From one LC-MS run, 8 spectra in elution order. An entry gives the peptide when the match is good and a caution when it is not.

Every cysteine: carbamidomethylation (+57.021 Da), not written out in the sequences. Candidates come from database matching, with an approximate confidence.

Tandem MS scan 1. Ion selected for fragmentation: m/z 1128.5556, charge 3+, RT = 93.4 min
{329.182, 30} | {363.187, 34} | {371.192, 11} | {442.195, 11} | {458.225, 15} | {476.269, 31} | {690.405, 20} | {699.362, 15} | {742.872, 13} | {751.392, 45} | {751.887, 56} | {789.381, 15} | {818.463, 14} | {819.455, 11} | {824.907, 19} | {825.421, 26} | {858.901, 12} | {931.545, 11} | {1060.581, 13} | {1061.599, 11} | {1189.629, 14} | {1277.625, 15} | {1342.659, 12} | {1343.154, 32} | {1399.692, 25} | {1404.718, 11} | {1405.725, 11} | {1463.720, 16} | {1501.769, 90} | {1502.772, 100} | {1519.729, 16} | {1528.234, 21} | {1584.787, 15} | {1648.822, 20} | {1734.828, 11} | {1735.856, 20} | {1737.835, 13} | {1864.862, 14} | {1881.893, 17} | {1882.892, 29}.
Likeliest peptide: SQIEQLNQQN(+0.98)HQQASFPSQEELQTIISEK
Conf.: speculative, 20%
Other possibilities: SQIEQLN(+0.98)QQNHQQASFPSQEELQTIISEK, speculative, 15%; SQIEQLNQQNHQQASFPSQ(+0.98)EELQTIISEK, speculative, 10%; SQIEQLNQQ(+0.98)NHQQASFPSQEELQTIISEK, speculative, 10%; another sequence or form, tentative, 45%
The doubt is over which residue is modified.
Precursor neutral mass: 3382.645 Da
Interpreted peaks under the best match:
{329.182, 30} (b3) | {363.187, 34} (y3) | {371.192, 11} (internal-QIE) | {442.195, 11} (internal-PSQE) | {458.225, 15} (b4) | {476.269, 31} (y4) | {690.405, 20} (y6) | {699.362, 15} (b6) | {742.872, 13} (y13-NH3 2+) | {751.392, 45} (y13 2+) | {751.887, 56} (y13 2+ 13C) | {789.381, 15} (b13 2+) | {818.463, 14} (y7) | {819.455, 11} (unknown) | {824.907, 19} (unknown) | {825.421, 26} (unknown) | {858.901, 12} (unknown) | {931.545, 11} (y8) | {1060.581, 13} (y9) | {1061.599, 11} (unknown) | {1189.629, 14} (y10) | {1277.625, 15} (y22-NH3 2+) | {1342.659, 12} (unknown) | {1343.154, 32} (y23 2+) | {1399.692, 25} (y24 2+) | {1404.718, 11} (y12) | {1405.725, 11} (y12 13C) | {1463.720, 16} (y25 2+) | {1501.769, 90} (y13) | {1502.772, 100} (y13 13C) | {1519.729, 16} (y26-NH3 2+) | {1528.234, 21} (y26 2+) | {1584.787, 15} (y27 2+) | {1648.822, 20} (y14) | {1734.828, 11} (unknown) | {1735.856, 20} (y15) | {1737.835, 13} (unknown) | {1864.862, 14} (b16-H2O) | {1881.893, 17} (unknown) | {1882.892, 29} (b16).

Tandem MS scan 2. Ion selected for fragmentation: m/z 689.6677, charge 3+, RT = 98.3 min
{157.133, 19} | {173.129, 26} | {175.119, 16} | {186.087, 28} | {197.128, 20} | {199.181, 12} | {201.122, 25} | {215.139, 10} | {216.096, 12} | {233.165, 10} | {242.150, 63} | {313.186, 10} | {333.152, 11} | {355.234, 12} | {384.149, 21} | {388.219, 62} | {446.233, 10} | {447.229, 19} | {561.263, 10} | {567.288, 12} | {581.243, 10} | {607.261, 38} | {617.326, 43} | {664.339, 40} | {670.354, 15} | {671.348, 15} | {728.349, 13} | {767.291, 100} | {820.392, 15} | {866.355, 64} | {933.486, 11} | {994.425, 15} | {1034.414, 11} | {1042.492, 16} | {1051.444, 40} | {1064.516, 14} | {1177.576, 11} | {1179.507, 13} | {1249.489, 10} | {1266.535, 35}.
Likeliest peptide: GALLANFLSQGQVCCNGTR at M+1
Conf.: firm, 98%
Modified residues: only the fixed ones
Formula: C85H140N28O28S2
Precursor neutral mass: 2065.981 Da (M+1 peak)
Interpreted peaks:
{157.133, 19} (unknown) | {173.129, 26} (internal-LS-CO) | {175.119, 16} (y1) | {186.087, 28} (internal-AN) | {197.128, 20} (unknown) | {199.181, 12} (unknown) | {201.122, 25} (internal-LS) | {215.139, 10} (unknown) | {216.096, 12} (internal-SQ) | {233.165, 10} (unknown) | {242.150, 63} (b3) | {313.186, 10} (unknown) | {333.152, 11} (unknown) | {355.234, 12} (b4) | {384.149, 21} (y6 2+) | {388.219, 62} (unknown) | {446.233, 10} (unknown) | {447.229, 19} (y4) | {561.263, 10} (unknown) | {567.288, 12} (unknown) | {581.243, 10} (y10-H2O 2+) | {607.261, 38} (y5) | {617.326, 43} (unknown) | {664.339, 40} (unknown) | {670.354, 15} (b7-NH3) | {671.348, 15} (unknown) | {728.349, 13} (unknown) | {767.291, 100} (y6) | {820.392, 15} (unknown) | {866.355, 64} (y7) | {933.486, 11} (unknown) | {994.425, 15} (y8) | {1034.414, 11} (y9-NH3) | {1042.492, 16} (unknown) | {1051.444, 40} (y9) | {1064.516, 14} (unknown) | {1177.576, 11} (unknown) | {1179.507, 13} (y10) | {1249.489, 10} (y11-NH3) | {1266.535, 35} (y11).

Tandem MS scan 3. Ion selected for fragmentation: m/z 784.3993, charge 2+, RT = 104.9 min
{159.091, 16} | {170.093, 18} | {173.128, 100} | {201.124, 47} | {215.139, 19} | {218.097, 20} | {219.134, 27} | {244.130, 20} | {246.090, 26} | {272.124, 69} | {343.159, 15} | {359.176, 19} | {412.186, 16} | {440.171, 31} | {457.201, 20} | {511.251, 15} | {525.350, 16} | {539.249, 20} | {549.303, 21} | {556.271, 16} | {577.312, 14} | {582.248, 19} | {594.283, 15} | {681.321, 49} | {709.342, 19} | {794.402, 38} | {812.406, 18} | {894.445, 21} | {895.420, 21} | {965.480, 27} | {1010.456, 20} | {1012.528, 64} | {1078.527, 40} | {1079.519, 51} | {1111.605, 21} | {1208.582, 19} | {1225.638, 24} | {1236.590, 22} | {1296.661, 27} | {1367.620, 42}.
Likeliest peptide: DGVANVSIEDHVISL
Conf.: firm, 99%
Modified residues: none
Formula: C67H110N18O25
Precursor neutral mass: 1566.784 Da
Cleavage: one end was not made by the enzyme
Interpreted peaks:
{159.091, 16} (unknown) | {170.093, 18} (unknown) | {173.128, 100} (unknown) | {201.124, 47} (y2-H2O) | {215.139, 19} (unknown) | {218.097, 20} (unknown) | {219.134, 27} (y2) | {244.130, 20} (a3) | {246.090, 26} (unknown) | {272.124, 69} (b3) | {343.159, 15} (b4) | {359.176, 19} (unknown) | {412.186, 16} (unknown) | {440.171, 31} (b5-NH3) | {457.201, 20} (b5) | {511.251, 15} (unknown) | {525.350, 16} (unknown) | {539.249, 20} (b6-NH3) | {549.303, 21} (unknown) | {556.271, 16} (b6) | {577.312, 14} (unknown) | {582.248, 19} (unknown) | {594.283, 15} (unknown) | {681.321, 49} (unknown) | {709.342, 19} (unknown) | {794.402, 38} (y7-H2O) | {812.406, 18} (y7) | {894.445, 21} (unknown) | {895.420, 21} (unknown) | {965.480, 27} (unknown) | {1010.456, 20} (unknown) | {1012.528, 64} (y9) | {1078.527, 40} (unknown) | {1079.519, 51} (unknown) | {1111.605, 21} (y10) | {1208.582, 19} (a12) | {1225.638, 24} (y11) | {1236.590, 22} (b12) | {1296.661, 27} (y12) | {1367.620, 42} (unknown).

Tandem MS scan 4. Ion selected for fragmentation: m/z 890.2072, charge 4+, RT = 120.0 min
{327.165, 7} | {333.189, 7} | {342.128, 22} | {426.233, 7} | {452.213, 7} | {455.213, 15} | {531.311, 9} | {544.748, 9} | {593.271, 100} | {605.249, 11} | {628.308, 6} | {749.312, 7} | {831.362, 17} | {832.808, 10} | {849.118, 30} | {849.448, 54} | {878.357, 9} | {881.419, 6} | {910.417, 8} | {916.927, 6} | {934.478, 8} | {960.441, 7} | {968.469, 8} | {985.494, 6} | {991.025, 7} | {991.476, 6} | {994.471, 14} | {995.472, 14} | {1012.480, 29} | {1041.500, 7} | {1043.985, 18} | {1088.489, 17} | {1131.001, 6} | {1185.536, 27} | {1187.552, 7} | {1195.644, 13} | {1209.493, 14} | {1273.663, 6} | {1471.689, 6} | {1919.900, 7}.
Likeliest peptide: EVQRDPWTPPEQILSPLSEWTHSAQLPSLSK at M+1
Conf.: tentative, 55%
Other possibilities: another sequence or form, tentative, 45%
Precursor neutral mass: 3556.800 Da (M+1 peak)
Interpreted peaks:
{327.165, 7} (unknown) | {333.189, 7} (unknown) | {342.128, 22} (unknown) | {426.233, 7} (internal-QLPS) | {452.213, 7} (internal-PPEQ) | {455.213, 15} (unknown) | {531.311, 9} (y5) | {544.748, 9} (unknown) | {593.271, 100} (unknown) | {605.249, 11} (unknown) | {628.308, 6} (b5) | {749.312, 7} (unknown) | {831.362, 17} (unknown) | {832.808, 10} (unknown) | {849.118, 30} (y23 3+) | {849.448, 54} (y23 3+ 13C) | {878.357, 9} (unknown) | {881.419, 6} (unknown) | {910.417, 8} (unknown) | {916.927, 6} (unknown) | {934.478, 8} (y17 2+) | {960.441, 7} (unknown) | {968.469, 8} (unknown) | {985.494, 6} (b17-NH3 2+) | {991.025, 7} (y18 2+) | {991.476, 6} (unknown) | {994.471, 14} (b8-H2O) | {995.472, 14} (b8-NH3) | {1012.480, 29} (b8) | {1041.500, 7} (unknown) | {1043.985, 18} (unknown) | {1088.489, 17} (unknown) | {1131.001, 6} (unknown) | {1185.536, 27} (unknown) | {1187.552, 7} (unknown) | {1195.644, 13} (unknown) | {1209.493, 14} (unknown) | {1273.663, 6} (unknown) | {1471.689, 6} (unknown) | {1919.900, 7} (unknown).

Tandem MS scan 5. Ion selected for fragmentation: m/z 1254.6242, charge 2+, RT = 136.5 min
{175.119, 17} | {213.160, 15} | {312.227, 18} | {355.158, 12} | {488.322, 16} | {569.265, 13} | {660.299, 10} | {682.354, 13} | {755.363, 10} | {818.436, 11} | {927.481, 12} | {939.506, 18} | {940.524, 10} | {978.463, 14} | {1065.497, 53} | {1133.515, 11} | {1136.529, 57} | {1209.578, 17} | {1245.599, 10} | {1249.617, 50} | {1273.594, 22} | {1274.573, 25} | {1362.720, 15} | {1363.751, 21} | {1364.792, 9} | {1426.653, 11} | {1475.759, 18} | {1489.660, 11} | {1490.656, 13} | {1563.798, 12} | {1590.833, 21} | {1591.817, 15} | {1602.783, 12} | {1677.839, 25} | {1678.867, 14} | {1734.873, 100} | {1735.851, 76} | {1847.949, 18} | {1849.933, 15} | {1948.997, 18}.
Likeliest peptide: GVDWTTIGSDLLLASCSQDSLIR at M+1
Conf.: firm, 99%
Modified residues: only the fixed ones
Formula: C107H175N29O38S
Precursor neutral mass: 2507.234 Da (M+1 peak)
Interpreted peaks:
{175.119, 17} (y1) | {213.160, 15} (unknown) | {312.227, 18} (unknown) | {355.158, 12} (unknown) | {488.322, 16} (y4) | {569.265, 13} (unknown) | {660.299, 10} (b6) | {682.354, 13} (unknown) | {755.363, 10} (b7-H2O) | {818.436, 11} (y7) | {927.481, 12} (unknown) | {939.506, 18} (unknown) | {940.524, 10} (unknown) | {978.463, 14} (y8) | {1065.497, 53} (y9) | {1133.515, 11} (unknown) | {1136.529, 57} (y10) | {1209.578, 17} (unknown) | {1245.599, 10} (precursor-NH3 2+) | {1249.617, 50} (y11) | {1273.594, 22} (unknown) | {1274.573, 25} (unknown) | {1362.720, 15} (y12) | {1363.751, 21} (unknown) | {1364.792, 9} (unknown) | {1426.653, 11} (unknown) | {1475.759, 18} (unknown) | {1489.660, 11} (unknown) | {1490.656, 13} (unknown) | {1563.798, 12} (unknown) | {1590.833, 21} (y14) | {1591.817, 15} (unknown) | {1602.783, 12} (unknown) | {1677.839, 25} (y15) | {1678.867, 14} (unknown) | {1734.873, 100} (y16) | {1735.851, 76} (unknown) | {1847.949, 18} (y17) | {1849.933, 15} (unknown) | {1948.997, 18} (y18).

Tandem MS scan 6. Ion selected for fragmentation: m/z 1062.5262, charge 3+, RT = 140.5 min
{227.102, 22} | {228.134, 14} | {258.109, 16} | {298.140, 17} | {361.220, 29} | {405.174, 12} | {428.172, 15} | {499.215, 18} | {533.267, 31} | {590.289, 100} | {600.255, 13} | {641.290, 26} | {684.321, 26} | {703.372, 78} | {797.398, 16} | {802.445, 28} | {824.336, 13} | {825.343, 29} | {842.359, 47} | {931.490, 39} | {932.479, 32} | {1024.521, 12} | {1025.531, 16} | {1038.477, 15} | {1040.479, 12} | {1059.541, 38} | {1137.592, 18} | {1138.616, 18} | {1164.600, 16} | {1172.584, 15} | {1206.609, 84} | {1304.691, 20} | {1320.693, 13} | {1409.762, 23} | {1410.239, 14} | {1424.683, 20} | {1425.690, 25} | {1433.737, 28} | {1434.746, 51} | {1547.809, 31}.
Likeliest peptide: SNPEATNQPVTEQEILNIFQEVIGGDSVR at M+1
Conf.: fair, 65%
Other possibilities: SNPEATNQPVTEQ(+0.98)EILNIFQEVIGGDSVR, speculative, 10%; SNPEATNQPVTEQEILN(+0.98)IFQEVIGGDSVR, speculative, 5%; another sequence or form, speculative, 20%
Precursor neutral mass: 3184.557 Da (M+1 peak)
Interpreted peaks under the best match:
{227.102, 22} (internal-PE) | {228.134, 14} (internal-LN) | {258.109, 16} (internal-EQ) | {298.140, 17} (internal-PEA) | {361.220, 29} (y3) | {405.174, 12} (internal-FQE) | {428.172, 15} (b4) | {499.215, 18} (b5) | {533.267, 31} (y5) | {590.289, 100} (y6) | {600.255, 13} (b6) | {641.290, 26} (internal-PEATNQ) | {684.321, 26} (internal-PVTEQE) | {703.372, 78} (y7) | {797.398, 16} (unknown) | {802.445, 28} (y8) | {824.336, 13} (unknown) | {825.343, 29} (b8-NH3) | {842.359, 47} (b8) | {931.490, 39} (y9) | {932.479, 32} (unknown) | {1024.521, 12} (unknown) | {1025.531, 16} (unknown) | {1038.477, 15} (b10) | {1040.479, 12} (unknown) | {1059.541, 38} (y10) | {1137.592, 18} (unknown) | {1138.616, 18} (unknown) | {1164.600, 16} (unknown) | {1172.584, 15} (unknown) | {1206.609, 84} (y11) | {1304.691, 20} (unknown) | {1320.693, 13} (unknown) | {1409.762, 23} (unknown) | {1410.239, 14} (unknown) | {1424.683, 20} (unknown) | {1425.690, 25} (unknown) | {1433.737, 28} (y13) | {1434.746, 51} (y13 13C) | {1547.809, 31} (unknown).

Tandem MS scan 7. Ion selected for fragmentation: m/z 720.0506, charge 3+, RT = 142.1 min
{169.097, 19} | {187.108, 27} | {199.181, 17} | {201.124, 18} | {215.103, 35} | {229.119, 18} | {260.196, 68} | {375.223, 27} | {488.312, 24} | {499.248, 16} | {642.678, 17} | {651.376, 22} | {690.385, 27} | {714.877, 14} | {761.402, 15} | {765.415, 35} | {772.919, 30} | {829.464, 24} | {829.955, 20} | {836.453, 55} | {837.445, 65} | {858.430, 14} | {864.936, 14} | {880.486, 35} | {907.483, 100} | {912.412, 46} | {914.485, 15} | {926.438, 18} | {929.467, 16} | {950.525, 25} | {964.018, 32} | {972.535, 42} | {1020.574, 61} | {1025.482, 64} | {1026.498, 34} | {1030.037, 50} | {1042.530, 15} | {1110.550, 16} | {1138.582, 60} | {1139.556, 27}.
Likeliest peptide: VDQGTLFELILAANYLDIK and a sodium ion in place of a proton (+21.982 Da), position not fixed by the fragments
Conf.: good, 90%
Precursor neutral mass: 2157.130 Da
Interpreted peaks:
{169.097, 19} (unknown) | {187.108, 27} (a2) | {199.181, 17} (unknown) | {201.124, 18} (internal-LD-CO) | {215.103, 35} (b2) | {229.119, 18} (internal-LD) | {260.196, 68} (y2) | {375.223, 27} (y3) | {488.312, 24} (y4) | {499.248, 16} (unknown) | {642.678, 17} (unknown) | {651.376, 22} (y5) | {690.385, 27} (y12-H2O 2+) | {714.877, 14} (unknown) | {761.402, 15} (unknown) | {765.415, 35} (y6) | {772.919, 30} (y13 2+) | {829.464, 24} (y14 2+) | {829.955, 20} (unknown) | {836.453, 55} (y7) | {837.445, 65} (unknown) | {858.430, 14} (unknown) | {864.936, 14} (unknown) | {880.486, 35} (unknown) | {907.483, 100} (y8) | {912.412, 46} (b8) | {914.485, 15} (unknown) | {926.438, 18} (unknown) | {929.467, 16} (unknown) | {950.525, 25} (unknown) | {964.018, 32} (y17-NH3 2+) | {972.535, 42} (y17 2+) | {1020.574, 61} (y9) | {1025.482, 64} (b9) | {1026.498, 34} (unknown) | {1030.037, 50} (y18 2+) | {1042.530, 15} (unknown) | {1110.550, 16} (unknown) | {1138.582, 60} (b10) | {1139.556, 27} (unknown).

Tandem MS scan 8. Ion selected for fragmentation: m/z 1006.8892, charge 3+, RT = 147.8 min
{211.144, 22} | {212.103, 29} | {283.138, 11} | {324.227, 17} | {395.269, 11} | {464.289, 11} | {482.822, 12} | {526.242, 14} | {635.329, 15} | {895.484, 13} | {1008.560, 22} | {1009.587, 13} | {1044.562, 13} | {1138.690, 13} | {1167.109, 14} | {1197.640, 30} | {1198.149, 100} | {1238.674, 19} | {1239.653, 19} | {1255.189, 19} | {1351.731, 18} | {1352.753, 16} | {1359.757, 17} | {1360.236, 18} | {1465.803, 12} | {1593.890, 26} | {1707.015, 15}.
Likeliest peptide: AASAPLLPEVEAYLQ(+0.98)LLMVIFLMNSKR
Conf.: tentative, 60%
Other possibilities: AASAPLLPEVEAYLQLLMVIFLMNSKR at M+1, speculative, 5%; another sequence or form, speculative, 35%
The 1 Da shift has two readings: isotope or deamidation.
Precursor neutral mass: 3017.646 Da
Interpreted peaks under the best match:
{211.144, 22} (internal-PL) | {212.103, 29} (b3-H2O) | {283.138, 11} (b4-H2O) | {324.227, 17} (internal-PLL) | {395.269, 11} (internal-APLL) | {464.289, 11} (unknown) | {482.822, 12} (unknown) | {526.242, 14} (unknown) | {635.329, 15} (y5) | {895.484, 13} (y7) | {1008.560, 22} (y8) | {1009.587, 13} (unknown) | {1044.562, 13} (unknown) | {1138.690, 13} (unknown) | {1167.109, 14} (unknown) | {1197.640, 30} (unknown) | {1198.149, 100} (y20 2+) | {1238.674, 19} (y10) | {1239.653, 19} (unknown) | {1255.189, 19} (unknown) | {1351.731, 18} (unknown) | {1352.753, 16} (unknown) | {1359.757, 17} (y23 2+) | {1360.236, 18} (unknown) | {1465.803, 12} (y26-NH3 2+) | {1593.890, 26} (y13) | {1707.015, 15} (unknown).

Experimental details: Sample origin: Cricetulus griseus. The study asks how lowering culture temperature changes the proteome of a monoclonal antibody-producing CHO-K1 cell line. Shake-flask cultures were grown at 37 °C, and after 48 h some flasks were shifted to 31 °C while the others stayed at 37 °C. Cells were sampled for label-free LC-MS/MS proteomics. Experimental condition: strain: CHO-K1 (monoclonal antibody producing); material: cells; medium: SFM-II; treatment: 37 °C (no shift). Digestion protease: trypsin. Run on Orbitrap Eclipse, fragmented with HCD.